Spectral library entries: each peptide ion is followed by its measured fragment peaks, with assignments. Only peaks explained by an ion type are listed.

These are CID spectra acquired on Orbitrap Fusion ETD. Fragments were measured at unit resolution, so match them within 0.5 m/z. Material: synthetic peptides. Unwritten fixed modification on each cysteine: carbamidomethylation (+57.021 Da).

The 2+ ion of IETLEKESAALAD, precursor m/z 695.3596
318.2: 7 y3; 460.3: 6 y5; 586.3: 11 b5; 593.6: 61 b11^2; 628.7: 60 b12^2; 686.1: 100 precursor-H2O^2; 804.4: 6 y8; 843.5: 7 b7; 930.5: 14 b8; 931.5: 10 b8 iso1;
933.5: 7 y9; 1001.5: 13 b9; 1002.5: 8 b9 iso1; 1054.5: 6 b10-H2O; 1072.5: 31 b10; 1073.6: 12 b10 iso1; 1147.5: 9 y11; 1148.5: 5 y11 iso1; 1185.6: 23 b11; 1186.7: 7 b11 iso1
ID confidence: 0.98